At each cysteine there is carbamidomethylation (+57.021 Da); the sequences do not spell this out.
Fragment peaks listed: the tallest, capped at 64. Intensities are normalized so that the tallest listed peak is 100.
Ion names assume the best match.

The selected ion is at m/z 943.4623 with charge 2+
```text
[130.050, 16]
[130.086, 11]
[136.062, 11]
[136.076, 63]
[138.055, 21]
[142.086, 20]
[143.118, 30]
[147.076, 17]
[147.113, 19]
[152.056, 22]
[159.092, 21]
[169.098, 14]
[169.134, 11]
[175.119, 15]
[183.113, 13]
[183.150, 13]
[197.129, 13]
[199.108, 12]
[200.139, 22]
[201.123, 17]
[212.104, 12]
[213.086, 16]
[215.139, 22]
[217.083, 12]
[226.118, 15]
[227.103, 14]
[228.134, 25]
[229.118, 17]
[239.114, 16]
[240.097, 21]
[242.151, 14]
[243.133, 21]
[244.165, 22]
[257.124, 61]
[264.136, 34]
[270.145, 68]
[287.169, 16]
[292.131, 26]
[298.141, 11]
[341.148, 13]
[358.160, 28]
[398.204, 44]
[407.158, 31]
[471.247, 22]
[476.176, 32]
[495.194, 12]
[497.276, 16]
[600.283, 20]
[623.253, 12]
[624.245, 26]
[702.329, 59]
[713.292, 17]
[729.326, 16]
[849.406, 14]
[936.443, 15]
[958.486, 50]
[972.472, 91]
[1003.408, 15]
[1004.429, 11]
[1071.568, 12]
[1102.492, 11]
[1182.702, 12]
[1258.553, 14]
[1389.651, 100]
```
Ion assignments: 147.11 = y1 +K, 702.33 = y6, 849.41 = y7 +F, 1389.65 = y12, 142.09 = b1 +(+42.01)-V, 270.15 = b2 +Q, 398.20 = b3 +Q, 497.28 = b4 +V, 130.09 = y1-NH3, 242.15 = a2, 298.14 = PAE internal, 341.15 = PEN internal
Likeliest peptide: (+42.01)-VQQVPENISFPAEEEK
Conf.: 0.99
Theoretical neutral mass: 1884.9105 Da
Matched intensity: 26%
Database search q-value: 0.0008
From protein: Isoleucine--tRNA ligase, cytoplasmic (Iars1, Q8BU30)
Organism: Mus musculus
Neutral mass: 1884.910 Da
Order taken from the database: P5-S9, P11-E15

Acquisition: Sample: Mus musculus. The study asks how deficiency of insulin-degrading enzyme (IDE) affects protein homeostasis and the unfolded protein response in pancreatic beta cells. Islets from three IDE knockout and three wild-type non-obese diabetic (NOD) mice were compared by label-free proteomics, each sample injected three times. The sample: strain: NOD; material: pancreatic islets. Protein cleavage by trypsin. The mass spectrometer was timsTOF. These are deconvoluted peaks, so an ion of higher charge, the precursor included, can appear at its 1+ m/z.